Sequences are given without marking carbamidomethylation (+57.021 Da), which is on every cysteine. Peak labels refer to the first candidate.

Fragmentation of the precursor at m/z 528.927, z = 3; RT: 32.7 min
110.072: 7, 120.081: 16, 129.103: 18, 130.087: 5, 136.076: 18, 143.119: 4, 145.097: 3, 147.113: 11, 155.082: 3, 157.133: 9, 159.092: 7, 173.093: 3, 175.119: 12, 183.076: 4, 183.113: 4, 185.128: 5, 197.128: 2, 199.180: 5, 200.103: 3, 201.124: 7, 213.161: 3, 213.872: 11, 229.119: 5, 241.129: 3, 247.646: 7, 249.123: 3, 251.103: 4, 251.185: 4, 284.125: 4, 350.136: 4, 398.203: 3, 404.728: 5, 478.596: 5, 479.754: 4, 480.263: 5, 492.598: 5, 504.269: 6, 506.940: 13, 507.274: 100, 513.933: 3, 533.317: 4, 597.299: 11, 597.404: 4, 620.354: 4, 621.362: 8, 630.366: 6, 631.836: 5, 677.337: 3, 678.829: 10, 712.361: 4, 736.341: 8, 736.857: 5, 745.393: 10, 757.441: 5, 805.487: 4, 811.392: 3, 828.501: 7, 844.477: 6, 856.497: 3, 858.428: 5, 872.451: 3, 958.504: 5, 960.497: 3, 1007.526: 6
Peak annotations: 175.12 (y1+), 630.37 (y5+), 745.39 (y6+), 844.48 (y7+), 1007.53 (y8+), 504.27 (y8++), 597.30 (y10++), 678.83 (y11++), 736.34 (y12++), 229.12 (b2+), 201.12 (a2+), 350.14 (int YGE), 136.08 (Imm-Y)
Peptide call: LDYGEYVDKNNVR [99%]
Share of listed intensity explained: 23%; Taxon: Danio rerio; Neutral mass: 1583.759 Da

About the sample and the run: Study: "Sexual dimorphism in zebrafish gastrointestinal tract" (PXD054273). The biological source of the sample is Danio rerio. Sample details: material: gastrointestinal tract. Proteins were subjected to digestion with trypsin. Instrument and fragmentation method: Q Exactive HF, HCD.